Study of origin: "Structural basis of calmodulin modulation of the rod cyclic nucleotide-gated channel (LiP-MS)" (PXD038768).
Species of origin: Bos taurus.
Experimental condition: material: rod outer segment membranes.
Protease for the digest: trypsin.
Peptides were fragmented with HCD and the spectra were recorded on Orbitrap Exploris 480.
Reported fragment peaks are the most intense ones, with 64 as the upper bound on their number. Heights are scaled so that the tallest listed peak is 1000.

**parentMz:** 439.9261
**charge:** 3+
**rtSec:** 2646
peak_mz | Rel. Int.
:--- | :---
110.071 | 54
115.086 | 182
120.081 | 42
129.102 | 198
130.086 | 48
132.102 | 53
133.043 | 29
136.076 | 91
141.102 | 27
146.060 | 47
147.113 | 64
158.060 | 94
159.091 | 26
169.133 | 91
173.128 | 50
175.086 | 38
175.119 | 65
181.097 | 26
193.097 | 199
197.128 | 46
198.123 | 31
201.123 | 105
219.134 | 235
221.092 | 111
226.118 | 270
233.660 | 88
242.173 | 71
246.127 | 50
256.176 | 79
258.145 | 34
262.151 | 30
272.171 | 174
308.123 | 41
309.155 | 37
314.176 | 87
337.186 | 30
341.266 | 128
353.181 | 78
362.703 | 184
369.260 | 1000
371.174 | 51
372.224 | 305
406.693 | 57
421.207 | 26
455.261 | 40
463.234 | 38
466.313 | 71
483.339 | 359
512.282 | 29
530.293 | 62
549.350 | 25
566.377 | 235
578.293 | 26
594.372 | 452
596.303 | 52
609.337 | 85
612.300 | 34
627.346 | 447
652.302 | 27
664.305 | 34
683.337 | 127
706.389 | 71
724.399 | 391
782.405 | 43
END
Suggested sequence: RVLPQPPGTPQK - 0.99
Elemental formula: C59H100N18O16
Share of listed intensity explained: 61%
Cleavages seen: 8 of 11
Precursor neutral mass: 1316.756 Da
Residues the ladder does not order: R1-V2, G8-T9, P10-Q11
Peak identities: y1 147.113 | y3 372.224 | y5 530.293 | y6 627.346 | y6++ 314.176 | y7 724.399 | y7++ 362.703 | b2 256.176 | b3 369.260 | b4 466.313 | b4++ 233.660 | b5 594.372 | y1-H2O 129.102 | y1-NH3 130.086 | y2-NH3 258.145 | y4-H2O 455.261 | y5-H2O 512.282 | y6-H2O 609.337 | y7-H2O 706.389 | b2-NH3++ 120.081 | a3 341.266 | a5 566.377 | int(PQ-CO) 198.123 | int(PQ) 226.118 | int(PPGT) 353.181 | int(PQPPGT) 578.293